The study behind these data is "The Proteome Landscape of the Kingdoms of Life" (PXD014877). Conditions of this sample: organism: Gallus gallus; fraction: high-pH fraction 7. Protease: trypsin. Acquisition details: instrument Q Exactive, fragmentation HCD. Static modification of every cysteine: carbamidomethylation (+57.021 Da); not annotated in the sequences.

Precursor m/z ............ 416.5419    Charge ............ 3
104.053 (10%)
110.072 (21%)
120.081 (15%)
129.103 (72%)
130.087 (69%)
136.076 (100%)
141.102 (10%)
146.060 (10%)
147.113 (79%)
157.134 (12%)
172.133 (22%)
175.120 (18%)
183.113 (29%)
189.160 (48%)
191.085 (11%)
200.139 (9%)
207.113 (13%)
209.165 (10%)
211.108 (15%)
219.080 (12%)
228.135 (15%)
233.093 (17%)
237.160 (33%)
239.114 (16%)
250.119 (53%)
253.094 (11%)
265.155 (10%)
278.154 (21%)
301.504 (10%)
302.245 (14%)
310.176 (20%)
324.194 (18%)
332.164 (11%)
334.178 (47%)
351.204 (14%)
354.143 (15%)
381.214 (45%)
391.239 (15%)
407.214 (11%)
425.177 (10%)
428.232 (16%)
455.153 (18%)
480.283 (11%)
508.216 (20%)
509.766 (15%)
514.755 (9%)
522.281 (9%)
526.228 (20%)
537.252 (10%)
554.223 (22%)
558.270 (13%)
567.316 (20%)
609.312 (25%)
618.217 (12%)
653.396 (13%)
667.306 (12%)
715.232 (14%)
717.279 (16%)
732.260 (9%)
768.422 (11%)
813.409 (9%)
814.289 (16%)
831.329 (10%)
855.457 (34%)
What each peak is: {"y1+": 147.113, "y2+": 278.154, "y3+": 391.239, "y4+": 522.281, "y5+": 609.312, "b2+": 239.114, "b3+": 354.143, "b4+": 425.177, "b5+": 526.228, "y1-H2O+": 129.103, "y1-NH3+": 130.087, "b5-H2O+": 508.216, "int(LSM)": 332.164, "imm M": 104.053, "imm H": 110.072}
Top hit: THDATLSMLMK
Chance of being right: 0.99
PTMs: none | Formula: C52H90N14O17S2 | Cleavages seen: 9 of 10 | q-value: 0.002 | Residues the ladder does not order: T1-H2